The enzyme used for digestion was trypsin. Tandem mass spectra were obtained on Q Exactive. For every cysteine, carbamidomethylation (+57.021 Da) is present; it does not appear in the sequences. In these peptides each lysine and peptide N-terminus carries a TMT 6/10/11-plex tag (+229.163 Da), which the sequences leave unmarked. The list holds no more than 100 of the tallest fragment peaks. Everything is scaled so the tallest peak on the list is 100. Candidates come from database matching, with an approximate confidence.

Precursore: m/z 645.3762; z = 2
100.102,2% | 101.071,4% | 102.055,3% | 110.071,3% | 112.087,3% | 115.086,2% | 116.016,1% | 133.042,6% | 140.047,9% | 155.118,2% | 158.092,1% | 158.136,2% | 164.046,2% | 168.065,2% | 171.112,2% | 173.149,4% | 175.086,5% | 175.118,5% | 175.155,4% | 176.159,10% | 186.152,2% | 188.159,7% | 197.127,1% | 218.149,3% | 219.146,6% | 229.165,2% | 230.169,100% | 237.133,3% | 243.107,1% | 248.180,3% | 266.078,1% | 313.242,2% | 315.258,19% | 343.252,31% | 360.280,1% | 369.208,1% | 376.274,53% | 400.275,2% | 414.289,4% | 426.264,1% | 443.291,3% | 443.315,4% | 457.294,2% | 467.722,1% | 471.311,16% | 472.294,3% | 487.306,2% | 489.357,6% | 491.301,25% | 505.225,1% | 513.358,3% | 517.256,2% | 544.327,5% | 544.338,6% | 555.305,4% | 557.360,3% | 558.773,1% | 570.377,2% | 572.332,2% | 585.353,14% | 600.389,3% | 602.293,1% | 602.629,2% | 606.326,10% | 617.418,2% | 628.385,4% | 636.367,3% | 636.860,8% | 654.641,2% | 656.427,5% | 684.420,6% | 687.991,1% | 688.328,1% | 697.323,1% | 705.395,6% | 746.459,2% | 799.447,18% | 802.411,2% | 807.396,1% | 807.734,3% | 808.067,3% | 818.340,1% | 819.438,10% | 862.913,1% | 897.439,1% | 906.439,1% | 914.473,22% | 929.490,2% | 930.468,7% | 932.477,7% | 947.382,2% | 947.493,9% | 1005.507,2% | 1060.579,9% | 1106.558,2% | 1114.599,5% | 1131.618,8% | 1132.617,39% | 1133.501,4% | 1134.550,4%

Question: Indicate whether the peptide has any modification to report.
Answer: Modifications to report: none.

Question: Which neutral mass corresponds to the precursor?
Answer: Multiplying (m/z − 1.00728) by 2 gives a neutral mass of 1288.738 Da.

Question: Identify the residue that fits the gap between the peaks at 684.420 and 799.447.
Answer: With a residue mass of 115.027, aspartate (D) matches the gap of 115.027.

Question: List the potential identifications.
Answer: {"LQNVDDK": "99%"}

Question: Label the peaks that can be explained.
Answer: y(1) +K (376.274); y(2) +D (491.301); y(3) +D (606.326); y(4) +V (705.395); y(5) +N (819.438); y(6) +Q (947.493); b(1) +L (343.252); b(2) +Q (471.311); b(3) +N (585.353); b(4) +V (684.420); b(5) +D (799.447); b(6) +D (914.473); y(5)-NH3 (802.411); y(6)-H2O (929.490); y(6)-NH3 (930.468); b(6)-NH3 (897.439); a(1) (315.258); a(2) (443.315); a(3) (557.360); a(4) (656.427); precursor-H2O 2+ (636.367); precursor-NH3 2+ (636.860); int(QN) (243.107); immonium Q (101.071); cleaved tag (230.169)

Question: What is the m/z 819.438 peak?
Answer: m/z 819.438 is due to y(5), that is, the last 5 residues (NVDDK), charge 1+.